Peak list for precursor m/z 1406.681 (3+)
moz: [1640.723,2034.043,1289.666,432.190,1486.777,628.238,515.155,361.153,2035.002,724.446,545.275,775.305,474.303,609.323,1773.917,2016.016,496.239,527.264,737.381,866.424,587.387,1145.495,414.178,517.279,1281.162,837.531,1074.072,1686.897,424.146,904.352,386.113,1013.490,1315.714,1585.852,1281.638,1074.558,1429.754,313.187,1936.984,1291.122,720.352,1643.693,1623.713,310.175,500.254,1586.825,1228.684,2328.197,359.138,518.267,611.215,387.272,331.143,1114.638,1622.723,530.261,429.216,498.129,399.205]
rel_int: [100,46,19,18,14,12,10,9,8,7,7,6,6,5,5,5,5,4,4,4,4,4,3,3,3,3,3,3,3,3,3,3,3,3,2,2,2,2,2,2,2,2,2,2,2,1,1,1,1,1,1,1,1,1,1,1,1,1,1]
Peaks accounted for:
- 1145.50: b_10
- 1486.78: y_14
- 1643.69: b_14
- 2035.00: y_19
Assignment: WEVQSGESNQMVHMNVLITC[Carbamidomethyl]VFAAFVLGAFIAGVAVYC[Carbamidomethyl] (0.50)
Neutral mass: 4217.021 Da

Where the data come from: This one is from Homo sapiens. Digestion protease: trypsin. The spectra were recorded on Q Exactive. Peaks come from MaxQuant's processed lists, in which most multiply charged fragments are given as 1+.